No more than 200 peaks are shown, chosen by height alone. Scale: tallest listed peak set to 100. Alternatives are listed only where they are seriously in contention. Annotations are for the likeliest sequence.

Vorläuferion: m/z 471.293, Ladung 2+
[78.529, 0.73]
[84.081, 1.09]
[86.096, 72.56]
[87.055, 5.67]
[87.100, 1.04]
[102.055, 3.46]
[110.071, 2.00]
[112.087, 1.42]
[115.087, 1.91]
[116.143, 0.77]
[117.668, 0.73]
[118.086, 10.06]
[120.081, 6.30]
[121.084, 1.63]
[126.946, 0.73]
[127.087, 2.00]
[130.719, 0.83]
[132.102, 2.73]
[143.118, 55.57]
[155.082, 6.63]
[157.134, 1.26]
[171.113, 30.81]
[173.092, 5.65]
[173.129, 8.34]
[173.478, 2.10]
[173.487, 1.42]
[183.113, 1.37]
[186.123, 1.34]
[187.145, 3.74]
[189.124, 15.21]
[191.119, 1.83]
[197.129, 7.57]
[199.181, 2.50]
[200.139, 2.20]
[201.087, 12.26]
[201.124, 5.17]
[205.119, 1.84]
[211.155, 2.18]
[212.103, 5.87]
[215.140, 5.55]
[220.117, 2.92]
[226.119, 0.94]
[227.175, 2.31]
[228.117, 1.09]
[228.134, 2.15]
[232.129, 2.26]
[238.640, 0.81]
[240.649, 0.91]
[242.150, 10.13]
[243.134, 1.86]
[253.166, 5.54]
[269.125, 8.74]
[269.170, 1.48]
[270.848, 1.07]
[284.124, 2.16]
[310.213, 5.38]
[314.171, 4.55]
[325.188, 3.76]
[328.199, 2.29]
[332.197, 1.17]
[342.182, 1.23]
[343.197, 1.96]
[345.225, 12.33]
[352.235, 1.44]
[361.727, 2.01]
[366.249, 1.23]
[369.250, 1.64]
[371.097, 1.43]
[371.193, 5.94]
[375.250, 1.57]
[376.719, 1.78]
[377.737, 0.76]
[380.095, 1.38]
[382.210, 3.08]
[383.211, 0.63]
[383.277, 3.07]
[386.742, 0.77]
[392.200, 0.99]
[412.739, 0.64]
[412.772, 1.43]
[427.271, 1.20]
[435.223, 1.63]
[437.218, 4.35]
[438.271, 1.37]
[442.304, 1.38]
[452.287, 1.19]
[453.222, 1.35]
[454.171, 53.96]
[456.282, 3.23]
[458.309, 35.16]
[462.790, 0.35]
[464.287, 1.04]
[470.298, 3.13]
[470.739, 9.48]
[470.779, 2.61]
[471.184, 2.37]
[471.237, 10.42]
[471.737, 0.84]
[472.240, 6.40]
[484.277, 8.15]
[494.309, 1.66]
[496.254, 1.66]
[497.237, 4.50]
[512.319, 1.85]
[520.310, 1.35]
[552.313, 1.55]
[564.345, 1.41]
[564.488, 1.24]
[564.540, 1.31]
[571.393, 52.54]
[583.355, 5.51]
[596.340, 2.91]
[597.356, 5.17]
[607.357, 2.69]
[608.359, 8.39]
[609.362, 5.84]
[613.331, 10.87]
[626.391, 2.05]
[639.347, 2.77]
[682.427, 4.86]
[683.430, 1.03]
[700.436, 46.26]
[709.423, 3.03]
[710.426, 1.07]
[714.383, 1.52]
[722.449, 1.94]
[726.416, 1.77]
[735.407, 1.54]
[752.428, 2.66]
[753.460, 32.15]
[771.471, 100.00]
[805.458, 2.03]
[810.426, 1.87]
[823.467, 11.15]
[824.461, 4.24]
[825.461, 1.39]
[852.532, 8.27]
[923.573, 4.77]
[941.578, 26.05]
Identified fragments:
mz,ion
86.096,imm(L/I)
87.100,imm(L/I) iso1
102.055,imm(E)
112.087,imm(R-17)
143.118,a2
171.113,b2
173.092,int AE-28
189.124,y2
199.181,int LL-28
201.087,int AE
215.140,int EL-28
227.175,int LL
242.150,b3
243.134,int EL
314.171,int LAE
328.199,y3-17
343.197,a4
345.225,y3
371.193,b4
383.277,int LLR
456.282,a5
458.309,y4
484.277,b5
512.319,int ELLR
571.393,y5
597.356,b6
682.427,y6-18
683.430,y6-18 iso1
700.436,y6
753.460,b7
771.471,y7
852.532,b8
941.578,prec
Call: GLAELLRVA
Chance of being right: 0.99
Could also be: none
Modifications: none | Formula: C42H76N12O12 | Matched intensity: 62% | Cleavages seen: 7 of 8 | Protein: NBAS subunit of NRZ tethering complex (NBAS, A2RRP1) | Residues: 1264-1272 | Observed mass: 940.571 Da

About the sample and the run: Taxonomy: Homo sapiens. No protease step here; the peptides were measured undigested. Instrument for these spectra: Orbitrap Fusion.